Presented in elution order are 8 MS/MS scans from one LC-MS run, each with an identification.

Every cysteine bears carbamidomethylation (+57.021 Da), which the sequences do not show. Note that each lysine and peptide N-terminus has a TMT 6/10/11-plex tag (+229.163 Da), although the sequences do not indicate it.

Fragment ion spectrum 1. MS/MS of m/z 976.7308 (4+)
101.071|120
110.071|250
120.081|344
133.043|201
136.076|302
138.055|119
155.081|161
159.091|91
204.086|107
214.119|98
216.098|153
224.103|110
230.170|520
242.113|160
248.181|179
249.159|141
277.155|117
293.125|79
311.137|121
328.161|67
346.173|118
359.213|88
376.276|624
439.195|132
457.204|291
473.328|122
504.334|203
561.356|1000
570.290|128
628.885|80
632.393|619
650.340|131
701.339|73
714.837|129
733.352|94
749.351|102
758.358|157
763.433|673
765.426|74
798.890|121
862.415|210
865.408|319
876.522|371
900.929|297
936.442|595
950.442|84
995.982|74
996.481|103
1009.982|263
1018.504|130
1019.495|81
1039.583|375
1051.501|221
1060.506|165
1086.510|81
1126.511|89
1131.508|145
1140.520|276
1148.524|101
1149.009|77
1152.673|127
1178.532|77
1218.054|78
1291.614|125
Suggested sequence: EFGSPDGVCLHSVDAAFTCP(+15.99)GSSQLYIMAGQK
Certainty: 90%
Modifications: oxidation on P20 | Chemical formula: C164[13C]8H265N41[15N]2O54S3 | Theoretical neutral mass: 3902.8683 Da | Measured neutral mass: 3902.894 Da | Order taken from the database: F2-S4, P5-D6, G7-V8, V13-D14, P20-Q24
Assigned peaks:
101.071|120 Q immonium
110.071|250 H immonium
120.081|344 F immonium
133.043|201 C(cam) immonium
136.076|302 Y immonium
138.055|119 none
155.081|161 none
159.091|91 none
204.086|107 none
214.119|98 none
216.098|153 SQ internal
224.103|110 GSP-H2O internal
230.170|520 intact tag
242.113|160 GSP internal
248.181|179 none
249.159|141 LY-CO internal
277.155|117 LY internal
293.125|79 none
311.137|121 none
328.161|67 none
346.173|118 none
359.213|88 b1
376.276|624 y1
439.195|132 HSVD internal
457.204|291 none
473.328|122 none
504.334|203 y2
561.356|1000 y3
570.290|128 none
628.885|80 none
632.393|619 y4
650.340|131 b4
701.339|73 none
714.837|129 b11 2+
733.352|94 none
749.351|102 b12-H2O 2+
758.358|157 b12 2+
763.433|673 y5
765.426|74 none
798.890|121 b13-H2O 2+
862.415|210 b6
865.408|319 b14 2+
876.522|371 y6
900.929|297 b15 2+
936.442|595 b16 2+
950.442|84 none
995.982|74 none
996.481|103 none
1009.982|263 b17 2+
1018.504|130 b8
1019.495|81 none
1039.583|375 y7
1051.501|221 b18-H2O 2+
1060.506|165 b18 2+
1086.510|81 none
1126.511|89 none
1131.508|145 b19-H2O 2+
1140.520|276 b19 2+
1148.524|101 none
1149.009|77 none
1152.673|127 y8
1178.532|77 b9
1218.054|78 none
1291.614|125 b10

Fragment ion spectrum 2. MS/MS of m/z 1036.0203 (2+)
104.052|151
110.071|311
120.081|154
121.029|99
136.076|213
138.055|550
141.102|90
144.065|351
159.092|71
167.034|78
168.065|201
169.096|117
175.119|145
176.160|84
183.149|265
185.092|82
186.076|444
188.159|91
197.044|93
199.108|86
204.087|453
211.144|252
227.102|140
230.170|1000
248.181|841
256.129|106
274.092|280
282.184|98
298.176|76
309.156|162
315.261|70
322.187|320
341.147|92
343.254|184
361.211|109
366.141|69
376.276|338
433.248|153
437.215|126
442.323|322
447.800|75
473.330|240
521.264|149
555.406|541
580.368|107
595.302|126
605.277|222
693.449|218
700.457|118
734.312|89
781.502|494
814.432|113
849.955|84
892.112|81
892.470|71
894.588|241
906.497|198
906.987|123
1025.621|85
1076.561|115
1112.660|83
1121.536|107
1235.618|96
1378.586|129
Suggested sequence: MEDEAESLEDLGFK
Certainty: 90%
Modifications: only the fixed ones | Chemical formula: C84[13C]8H145N17[15N]2O32S | Theoretical neutral mass: 2070.0233 Da | Measured neutral mass: 2070.026 Da | Order taken from the database: E2-D3, A5-D10, G12-F13
Assigned peaks:
104.052|151 M immonium
110.071|311 none
120.081|154 F immonium
121.029|99 none
136.076|213 none
138.055|550 none
141.102|90 none
144.065|351 none
159.092|71 none
167.034|78 none
168.065|201 none
169.096|117 none
175.119|145 none
176.160|84 none
183.149|265 none
185.092|82 none
186.076|444 none
188.159|91 none
197.044|93 none
199.108|86 none
204.087|453 none
211.144|252 none
227.102|140 none
230.170|1000 intact tag
248.181|841 none
256.129|106 none
274.092|280 none
282.184|98 none
298.176|76 none
309.156|162 none
315.261|70 none
322.187|320 none
341.147|92 none
343.254|184 none
361.211|109 b1
366.141|69 none
376.276|338 y1
433.248|153 none
437.215|126 none
442.323|322 none
447.800|75 none
473.330|240 none
521.264|149 none
555.406|541 none
580.368|107 y3
595.302|126 none
605.277|222 b3
693.449|218 y4
700.457|118 none
734.312|89 b4
781.502|494 none
814.432|113 none
849.955|84 none
892.112|81 none
892.470|71 none
894.588|241 none
906.497|198 none
906.987|123 none
1025.621|85 none
1076.561|115 none
1112.660|83 none
1121.536|107 none
1235.618|96 none
1378.586|129 b10

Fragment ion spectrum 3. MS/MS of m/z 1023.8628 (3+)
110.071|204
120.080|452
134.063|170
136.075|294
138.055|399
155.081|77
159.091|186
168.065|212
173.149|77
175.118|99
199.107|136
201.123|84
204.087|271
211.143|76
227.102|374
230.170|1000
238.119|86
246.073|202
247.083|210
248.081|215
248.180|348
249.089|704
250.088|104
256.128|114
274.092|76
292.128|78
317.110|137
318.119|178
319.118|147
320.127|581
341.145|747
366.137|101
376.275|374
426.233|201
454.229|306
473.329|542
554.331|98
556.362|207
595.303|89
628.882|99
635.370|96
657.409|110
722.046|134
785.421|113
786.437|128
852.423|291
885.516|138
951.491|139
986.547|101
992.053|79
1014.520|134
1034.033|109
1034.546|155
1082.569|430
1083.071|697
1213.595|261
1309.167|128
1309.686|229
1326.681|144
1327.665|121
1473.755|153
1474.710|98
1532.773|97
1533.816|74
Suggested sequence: GVYTSDVFDLFPGTYQTVEM(+15.99)TPK
Certainty: 85%
Next best: other [15%]
Modifications: oxidation on M20 | Chemical formula: C135[13C]8H215N27[15N]2O43S | Theoretical neutral mass: 3068.5458 Da | Measured neutral mass: 3068.567 Da | Order taken from the database: G1-D6, F8-D9, P12-T21
Assigned peaks:
110.071|204 none
120.080|452 F immonium
134.063|170 none
136.075|294 Y immonium
138.055|399 none
155.081|77 none
159.091|186 none
168.065|212 none
173.149|77 none
175.118|99 none
199.107|136 none
201.123|84 none
204.087|271 none
211.143|76 none
227.102|374 none
230.170|1000 intact tag
238.119|86 PGT-H2O internal
246.073|202 none
247.083|210 none
248.081|215 none
248.180|348 none
249.089|704 none
250.088|104 none
256.128|114 PGT internal
274.092|76 none
292.128|78 none
317.110|137 none
318.119|178 none
319.118|147 none
320.127|581 none
341.145|747 none
366.137|101 none
376.275|374 y1
426.233|201 none
454.229|306 none
473.329|542 y2
554.331|98 none
556.362|207 y3-H2O
595.303|89 none
628.882|99 none
635.370|96 none
657.409|110 y4-CH4SO
722.046|134 none
785.421|113 none
786.437|128 none
852.423|291 b6
885.516|138 none
951.491|139 b7
986.547|101 none
992.053|79 none
1014.520|134 none
1034.033|109 none
1034.546|155 none
1082.569|430 none
1083.071|697 none
1213.595|261 b9
1309.167|128 none
1309.686|229 none
1326.681|144 b10
1327.665|121 none
1473.755|153 b11
1474.710|98 none
1532.773|97 none
1533.816|74 none

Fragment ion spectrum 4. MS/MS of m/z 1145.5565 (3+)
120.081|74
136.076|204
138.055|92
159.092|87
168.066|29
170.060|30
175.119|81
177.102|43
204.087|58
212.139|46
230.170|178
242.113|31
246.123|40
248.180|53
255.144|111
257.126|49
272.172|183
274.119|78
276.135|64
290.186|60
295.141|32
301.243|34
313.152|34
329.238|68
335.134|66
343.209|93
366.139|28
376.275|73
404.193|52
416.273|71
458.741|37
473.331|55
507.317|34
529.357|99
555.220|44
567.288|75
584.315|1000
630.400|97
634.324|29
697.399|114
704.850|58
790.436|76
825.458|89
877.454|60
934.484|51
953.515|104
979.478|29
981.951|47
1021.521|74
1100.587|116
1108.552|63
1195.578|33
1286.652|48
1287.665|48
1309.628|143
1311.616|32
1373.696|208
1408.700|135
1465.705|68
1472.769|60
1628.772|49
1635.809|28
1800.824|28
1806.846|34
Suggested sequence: VSITCSGSSSNVGYGNYVSWFQQIPGSAPR
Certainty: 99%
Modifications: only the fixed ones | Chemical formula: C148[13C]4H229N40[15N]O48S | Theoretical neutral mass: 3433.6564 Da | Measured neutral mass: 3433.648 Da | Order taken from the database: G15-N16, P25-S27
Assigned peaks:
120.081|74 F immonium
136.076|204 Y immonium
138.055|92 none
159.092|87 W immonium
168.066|29 none
170.060|30 none
175.119|81 y1
177.102|43 none
204.087|58 none
212.139|46 none
230.170|178 intact tag
242.113|31 PGS internal
246.123|40 SW-CO internal
248.180|53 none
255.144|111 y2-NH3
257.126|49 QQ internal
272.172|183 y2
274.119|78 SW internal
276.135|64 FQ internal
290.186|60 none
295.141|32 none
301.243|34 a1
313.152|34 PGSA internal
329.238|68 b1
335.134|66 YGN internal
343.209|93 y3
366.139|28 none
376.275|73 none
404.193|52 FQQ internal
416.273|71 b2
458.741|37 none
473.331|55 none
507.317|34 none
529.357|99 b3
555.220|44 none
567.288|75 y6-NH3
584.315|1000 y6
630.400|97 b4
634.324|29 none
697.399|114 y7
704.850|58 none
790.436|76 b5
825.458|89 y8
877.454|60 b6
934.484|51 b7
953.515|104 y9
979.478|29 none
981.951|47 none
1021.521|74 b8
1100.587|116 y10
1108.552|63 b9
1195.578|33 b10
1286.652|48 y11
1287.665|48 y11 isotope
1309.628|143 b11
1311.616|32 none
1373.696|208 y12
1408.700|135 b12
1465.705|68 b13
1472.769|60 y13
1628.772|49 b14
1635.809|28 y14
1800.824|28 none
1806.846|34 none

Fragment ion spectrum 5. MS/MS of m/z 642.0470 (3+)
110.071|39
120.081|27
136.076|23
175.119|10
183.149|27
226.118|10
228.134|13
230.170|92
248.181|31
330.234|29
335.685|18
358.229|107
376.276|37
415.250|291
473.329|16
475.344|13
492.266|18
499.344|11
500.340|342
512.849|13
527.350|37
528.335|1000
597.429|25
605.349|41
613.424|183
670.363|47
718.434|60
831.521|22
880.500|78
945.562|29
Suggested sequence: DFILLNVPIPQAQAR
Certainty: 90%
Modifications: only the fixed ones | Chemical formula: C86[13C]4H147N22[15N]O23 | Theoretical neutral mass: 1923.1145 Da | Measured neutral mass: 1923.119 Da | Order taken from the database: D1-F2, P8-I9, P10-A14
Assigned peaks:
110.071|39 none
120.081|27 F immonium
136.076|23 none
175.119|10 y1
183.149|27 none
226.118|10 none
228.134|13 none
230.170|92 intact tag
248.181|31 none
330.234|29 none
335.685|18 y6 2+
358.229|107 none
376.276|37 none
415.250|291 none
473.329|16 none
475.344|13 none
492.266|18 b2
499.344|11 none
500.340|342 none
512.849|13 none
527.350|37 none
528.335|1000 none
597.429|25 none
605.349|41 b3
613.424|183 none
670.363|47 y6
718.434|60 b4
831.521|22 b5
880.500|78 y8
945.562|29 b6

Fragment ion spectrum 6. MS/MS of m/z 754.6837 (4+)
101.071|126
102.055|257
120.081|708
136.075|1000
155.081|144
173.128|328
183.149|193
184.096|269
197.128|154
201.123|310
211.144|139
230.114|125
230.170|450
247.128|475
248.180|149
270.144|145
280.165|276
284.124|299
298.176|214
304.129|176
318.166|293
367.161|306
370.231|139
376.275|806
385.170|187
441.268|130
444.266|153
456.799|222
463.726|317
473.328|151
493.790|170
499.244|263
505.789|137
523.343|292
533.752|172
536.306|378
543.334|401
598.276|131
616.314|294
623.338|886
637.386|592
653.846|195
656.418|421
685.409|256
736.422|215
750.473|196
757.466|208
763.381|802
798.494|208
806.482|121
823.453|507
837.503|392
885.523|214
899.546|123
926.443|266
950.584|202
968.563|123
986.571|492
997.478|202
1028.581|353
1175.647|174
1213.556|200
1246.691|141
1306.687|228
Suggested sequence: DVVLTQTPLSLSVIPGETVTISCK
Certainty: 90%
Modifications: only the fixed ones | Chemical formula: C128[13C]8H233N29[15N]2O42S | Theoretical neutral mass: 3014.6979 Da | Measured neutral mass: 3014.706 Da | Order taken from the database: D1-V2, P8-T20
Assigned peaks:
101.071|126 Q immonium
102.055|257 E immonium
120.081|708 none
136.075|1000 none
155.081|144 none
173.128|328 none
183.149|193 none
184.096|269 none
197.128|154 none
201.123|310 none
211.144|139 none
230.114|125 none
230.170|450 intact tag
247.128|475 none
248.180|149 none
270.144|145 none
280.165|276 PLS-H2O internal
284.124|299 PGE internal
298.176|214 PLS internal
304.129|176 none
318.166|293 none
367.161|306 none
370.231|139 none
376.275|806 y1
385.170|187 PGET internal
441.268|130 none
444.266|153 b2
456.799|222 none
463.726|317 none
473.328|151 none
493.790|170 none
499.244|263 none
505.789|137 none
523.343|292 none
533.752|172 none
536.306|378 y2
543.334|401 b3
598.276|131 none
616.314|294 none
623.338|886 y3
637.386|592 none
653.846|195 none
656.418|421 b4
685.409|256 none
736.422|215 y4
750.473|196 none
757.466|208 b5
763.381|802 none
798.494|208 none
806.482|121 none
823.453|507 none
837.503|392 none
885.523|214 b6
899.546|123 none
926.443|266 none
950.584|202 none
968.563|123 b7-H2O
986.571|492 b7
997.478|202 none
1028.581|353 none
1175.647|174 none
1213.556|200 none
1246.691|141 none
1306.687|228 none
Apparently also in the isolation window: DAEAFYASEVLSINFK (3+, m/z 754.74): 523.343 [y2], 616.314 [b4], 637.386 [y3], 750.473 [y4], 763.381 [b5], 837.503 [y5], 926.443 [b6], 950.584 [y6], 997.478 [b7], 1213.556 [b9]

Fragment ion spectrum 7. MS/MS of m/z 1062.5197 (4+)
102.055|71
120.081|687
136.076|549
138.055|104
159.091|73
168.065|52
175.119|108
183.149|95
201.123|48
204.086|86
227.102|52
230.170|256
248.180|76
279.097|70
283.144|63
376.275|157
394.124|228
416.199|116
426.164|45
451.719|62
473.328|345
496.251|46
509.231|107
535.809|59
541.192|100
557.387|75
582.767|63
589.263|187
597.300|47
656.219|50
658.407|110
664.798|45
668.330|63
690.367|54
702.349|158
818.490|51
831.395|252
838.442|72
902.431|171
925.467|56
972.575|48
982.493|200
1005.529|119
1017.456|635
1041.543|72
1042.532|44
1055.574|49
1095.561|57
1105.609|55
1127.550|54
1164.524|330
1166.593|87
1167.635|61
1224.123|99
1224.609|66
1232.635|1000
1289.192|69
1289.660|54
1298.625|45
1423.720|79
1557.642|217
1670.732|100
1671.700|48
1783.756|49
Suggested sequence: EDDLEADFYDDLIPLEDNKDQEALGSGLATSSFR
Certainty: 99%
Modifications: only the fixed ones | Chemical formula: C179[13C]8H286N42[15N]2O68 | Theoretical neutral mass: 4246.0483 Da | Measured neutral mass: 4246.050 Da | Order taken from the database: E1-D3, Y9-D11, P14-L15, E16-D17, N18-D20, Q21-L24, G27-L28, S31-F33
Assigned peaks:
102.055|71 E immonium
120.081|687 F immonium
136.076|549 Y immonium
138.055|104 none
159.091|73 none
168.065|52 none
175.119|108 y1
183.149|95 none
201.123|48 none
204.086|86 none
227.102|52 none
230.170|256 intact tag
248.180|76 none
279.097|70 YD internal
283.144|63 none
376.275|157 none
394.124|228 YDD internal
416.199|116 none
426.164|45 DFY internal
451.719|62 none
473.328|345 none
496.251|46 y4
509.231|107 none
535.809|59 none
541.192|100 DFYD internal
557.387|75 none
582.767|63 none
589.263|187 b3
597.300|47 y5
656.219|50 none
658.407|110 none
664.798|45 none
668.330|63 y6
690.367|54 none
702.349|158 b4
818.490|51 none
831.395|252 b5
838.442|72 y8
902.431|171 b6
925.467|56 y9
972.575|48 none
982.493|200 y10
1005.529|119 y17 2+
1017.456|635 b7
1041.543|72 none
1042.532|44 none
1055.574|49 none
1095.561|57 none
1105.609|55 none
1127.550|54 y19 2+
1164.524|330 b8
1166.593|87 none
1167.635|61 none
1224.123|99 y21-NH3 2+
1224.609|66 none
1232.635|1000 y21 2+
1289.192|69 none
1289.660|54 none
1298.625|45 none
1423.720|79 y14
1557.642|217 b11
1670.732|100 b12
1671.700|48 none
1783.756|49 none

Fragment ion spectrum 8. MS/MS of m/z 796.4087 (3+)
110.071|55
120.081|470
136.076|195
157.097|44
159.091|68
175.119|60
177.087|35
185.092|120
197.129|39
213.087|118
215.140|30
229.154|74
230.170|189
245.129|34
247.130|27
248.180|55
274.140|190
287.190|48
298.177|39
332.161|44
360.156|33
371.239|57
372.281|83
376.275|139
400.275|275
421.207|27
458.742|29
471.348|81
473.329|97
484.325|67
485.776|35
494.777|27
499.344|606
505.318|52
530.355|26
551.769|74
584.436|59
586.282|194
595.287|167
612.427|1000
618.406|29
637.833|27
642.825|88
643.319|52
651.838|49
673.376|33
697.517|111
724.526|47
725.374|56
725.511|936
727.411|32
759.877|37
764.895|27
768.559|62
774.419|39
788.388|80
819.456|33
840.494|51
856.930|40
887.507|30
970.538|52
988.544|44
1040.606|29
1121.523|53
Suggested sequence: IYHGSEADSIFSGFLIFPSA
Certainty: 90%
Modifications: only the fixed ones | Chemical formula: C110[13C]4H164N23[15N]O32 | Theoretical neutral mass: 2386.2048 Da | Measured neutral mass: 2386.204 Da | Order taken from the database: I1-E6, A7-D8, S12-I16, S19-A20
Assigned peaks:
110.071|55 H immonium
120.081|470 F immonium
136.076|195 Y immonium
157.097|44 none
159.091|68 none
175.119|60 none
177.087|35 y2
185.092|120 none
197.129|39 none
213.087|118 none
215.140|30 none
229.154|74 none
230.170|189 intact tag
245.129|34 none
247.130|27 none
248.180|55 none
274.140|190 y3
287.190|48 none
298.177|39 none
332.161|44 FPS internal
360.156|33 none
371.239|57 none
372.281|83 none
376.275|139 none
400.275|275 none
421.207|27 y4
458.742|29 b6 2+
471.348|81 none
473.329|97 none
484.325|67 none
485.776|35 none
494.777|27 none
499.344|606 none
505.318|52 none
530.355|26 none
551.769|74 b8 2+
584.436|59 none
586.282|194 b9-H2O 2+
595.287|167 b9 2+
612.427|1000 none
618.406|29 none
637.833|27 none
642.825|88 b10-H2O 2+
643.319|52 none
651.838|49 b10 2+
673.376|33 none
697.517|111 none
724.526|47 none
725.374|56 b11 2+
725.511|936 none
727.411|32 none
759.877|37 b12-H2O 2+
764.895|27 none
768.559|62 none
774.419|39 none
788.388|80 b13-H2O 2+
819.456|33 none
840.494|51 none
856.930|40 none
887.507|30 none
970.538|52 none
988.544|44 none
1040.606|29 none
1121.523|53 none

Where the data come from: The sample originates from Bos taurus. The study asked whether the serum proteome of dairy cows reveals biomarkers of retained placenta. Serum collected 12-24 h after calving from 9 cows with retained placenta and 6 with physiologic puerperium was compared by TMT-labelled LC-MS/MS, with each run holding five samples plus a pooled internal standard. Experimental condition: material: serum; time: 12-24 h after calving; mixed groups: retained placenta and physiologic puerperium samples plus pooled internal standard. The proteins underwent trypsin digestion. Acquisition was done on Q Exactive.